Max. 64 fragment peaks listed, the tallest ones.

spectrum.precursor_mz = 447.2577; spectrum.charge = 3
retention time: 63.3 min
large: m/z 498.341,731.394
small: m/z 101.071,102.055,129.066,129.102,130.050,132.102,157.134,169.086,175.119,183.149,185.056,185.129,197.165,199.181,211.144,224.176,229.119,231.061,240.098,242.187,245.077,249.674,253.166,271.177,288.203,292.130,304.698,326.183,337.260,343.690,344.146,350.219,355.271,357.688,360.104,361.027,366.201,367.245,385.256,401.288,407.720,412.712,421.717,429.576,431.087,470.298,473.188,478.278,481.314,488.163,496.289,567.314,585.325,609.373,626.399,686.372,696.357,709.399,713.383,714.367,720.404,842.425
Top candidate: KLLDDEQPLRL - very strong, 99%
PTMs: none; Calculated monoisotopic mass: 1338.7507 Da; Share of listed intensity explained: 73%; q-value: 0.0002; From protein: Ras association domain-containing protein 1 (RASSF1, Q9NS23); Residues: 262-272; Measured neutral mass: 1338.751 Da
Matched peaks:
m/z 101.071: imm Q
m/z 102.055: imm E
m/z 132.102: y1
m/z 183.149: int(PL-28)
m/z 211.144: int(PL)
m/z 224.176: b2-18
m/z 229.119: int(LD)
m/z 231.061: int(DD)
m/z 242.187: b2
m/z 245.077: int(DE)
m/z 249.674: y4^2
m/z 271.177: y2-17
m/z 288.203: y2
m/z 337.260: b3-18
m/z 344.146: int(LDD)
m/z 355.271: b3
m/z 357.688: b6^2
m/z 360.104: int(DDE)
m/z 367.245: int(PLR)
m/z 401.288: y3
m/z 412.712: b7-18^2
m/z 421.717: b7^2
m/z 470.298: b4
m/z 473.188: int(LDDE)
m/z 481.314: y4-17
m/z 488.163: int(DDEQ)
m/z 498.341: y4
m/z 567.314: b5-18
m/z 585.325: b5
m/z 609.373: y5-17
m/z 626.399: y5
m/z 686.372: a6
m/z 696.357: b6-18
m/z 714.367: b6
m/z 842.425: b7

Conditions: The sample originates from Homo sapiens. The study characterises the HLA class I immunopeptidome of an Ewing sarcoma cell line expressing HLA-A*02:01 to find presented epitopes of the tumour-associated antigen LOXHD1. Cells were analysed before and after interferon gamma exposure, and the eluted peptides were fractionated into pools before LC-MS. Sample details: run type: fraction series; strain: SK-N-MC expressing HLA-A*02:01; material: cells; health: Ewing sarcoma; treatment: interferon gamma; dose: 100 IU/mL; time: 24 h; extract: HLA class I peptides (bb7.2 immunoprecipitation); fraction: 3. Enzyme: none (no digestion step). The mass spectrometer used was Orbitrap Fusion, with HCD as the fragmentation method.